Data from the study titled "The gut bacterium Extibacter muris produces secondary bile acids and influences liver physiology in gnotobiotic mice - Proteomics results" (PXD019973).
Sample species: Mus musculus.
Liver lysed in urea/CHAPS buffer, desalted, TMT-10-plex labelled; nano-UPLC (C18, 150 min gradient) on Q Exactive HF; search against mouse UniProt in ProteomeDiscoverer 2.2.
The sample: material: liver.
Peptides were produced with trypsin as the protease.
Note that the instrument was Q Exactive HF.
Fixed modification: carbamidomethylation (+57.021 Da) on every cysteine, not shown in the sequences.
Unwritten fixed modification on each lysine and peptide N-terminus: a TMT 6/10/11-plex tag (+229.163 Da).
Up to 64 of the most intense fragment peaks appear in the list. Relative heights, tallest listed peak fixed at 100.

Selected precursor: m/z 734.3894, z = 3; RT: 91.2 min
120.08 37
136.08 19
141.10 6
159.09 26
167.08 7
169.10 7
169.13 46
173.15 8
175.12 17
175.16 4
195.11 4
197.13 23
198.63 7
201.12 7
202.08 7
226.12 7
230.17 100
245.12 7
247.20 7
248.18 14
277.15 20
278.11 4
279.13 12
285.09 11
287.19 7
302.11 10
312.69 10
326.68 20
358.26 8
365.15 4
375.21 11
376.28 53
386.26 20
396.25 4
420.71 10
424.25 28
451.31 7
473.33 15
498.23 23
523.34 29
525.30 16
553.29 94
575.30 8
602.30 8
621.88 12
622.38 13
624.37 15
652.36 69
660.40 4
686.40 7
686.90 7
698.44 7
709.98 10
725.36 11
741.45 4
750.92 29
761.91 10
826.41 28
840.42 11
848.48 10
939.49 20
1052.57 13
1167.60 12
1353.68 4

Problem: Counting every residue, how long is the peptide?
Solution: Peptide length = 17 residues.

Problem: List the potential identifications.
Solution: GHEVPVWDILTSNYVSR (99%)

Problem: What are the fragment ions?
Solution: cleaved tag (230.17); b3 (553.29); b4 (652.36); int(VP-CO) (169.13); y7 (826.41); b2 (424.25); imm. W (159.09); int(VP) (197.13); int(PVWD) (498.23); y8 (939.49); b4 2+ (326.68); b3 2+ (277.15); imm. Y (136.08); y1 (175.12); a3 (525.30); a4 (624.37); y9 (1052.57); y10 (1167.60); y6 (725.36); b5 2+ (375.21); int(WD) (302.11); b6 (848.48); b8 2+ (575.30); y2-NH3 (245.12); b1 (287.19); int(SN) (202.08); int(SNY) (365.15); int(NY) (278.11); y11 (1353.68); a2 (396.25)

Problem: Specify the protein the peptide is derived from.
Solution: Epiplakin (Eppk1, Q8R0W0), residues 2531 to 2547.

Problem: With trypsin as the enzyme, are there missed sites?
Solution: The peptide contains none.